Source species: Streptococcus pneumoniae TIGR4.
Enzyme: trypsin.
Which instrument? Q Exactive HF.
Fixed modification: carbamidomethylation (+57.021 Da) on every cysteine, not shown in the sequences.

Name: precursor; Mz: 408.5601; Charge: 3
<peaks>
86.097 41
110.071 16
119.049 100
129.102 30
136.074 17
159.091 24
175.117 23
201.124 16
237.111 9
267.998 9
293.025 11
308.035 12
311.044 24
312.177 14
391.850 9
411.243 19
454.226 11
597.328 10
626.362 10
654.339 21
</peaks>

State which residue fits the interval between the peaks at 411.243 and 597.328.
gap=186.085; residue=tryptophan (W); residue mass=186.079

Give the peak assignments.
86.097 = Imm-L/I, 110.071 = Imm-H, 159.091 = Imm-W, 175.117 = y1, 312.177 = y2, 411.243 = y3, 454.226 = b4-NH3, 597.328 = y4, 654.339 = y5

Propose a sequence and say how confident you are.
KDLNVGWVHR [0.99]

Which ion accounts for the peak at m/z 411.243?
That's y3 at m/z 411.243, in other words the last 3 residues (VHR), charge 1+.

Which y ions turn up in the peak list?
y1, y2, y3, y4 and y5.